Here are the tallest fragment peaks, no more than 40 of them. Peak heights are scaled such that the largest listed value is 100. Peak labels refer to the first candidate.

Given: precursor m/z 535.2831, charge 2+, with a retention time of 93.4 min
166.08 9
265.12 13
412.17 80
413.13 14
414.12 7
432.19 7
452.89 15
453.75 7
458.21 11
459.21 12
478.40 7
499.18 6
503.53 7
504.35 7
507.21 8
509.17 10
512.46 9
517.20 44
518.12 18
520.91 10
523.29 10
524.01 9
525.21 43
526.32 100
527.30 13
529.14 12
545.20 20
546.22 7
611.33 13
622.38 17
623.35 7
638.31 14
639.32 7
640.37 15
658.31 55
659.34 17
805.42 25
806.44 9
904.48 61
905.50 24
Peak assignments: 166.08 y1, 265.12 y2, 412.17 y3, 525.21 y4, 638.31 y5, 432.19 b5, 545.20 b6, 658.31 b7, 805.42 b8, 904.48 b9, 507.21 y4-H2O, 640.37 b7-H2O, 526.32 parent-H2O++, 413.13 y3 13C, 546.22 b6 13C, 639.32 y5 13C, 659.34 b7 13C, 806.44 b8 13C, 905.50 b9 13C
Best candidate: VSTGSLIM[+15.9949]VF (99%)
Modified residues: oxidation on M8
Precursor error: -0.8 ppm
Share of listed intensity explained: 68%
Backbone bonds with an ion: 5 of 9
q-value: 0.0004
From protein: Dihydrolipoyllysine-residue acetyltransferase component of pyruvate dehydrogenase complex (aceF, P06959)
Taxon: Escherichia coli
Measured neutral mass: 1068.552 Da

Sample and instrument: The biological material was derived from Escherichia coli. The digestion used trypsin. The fragmentation method was CID. The fragment scans are low resolution (about ±0.5 m/z).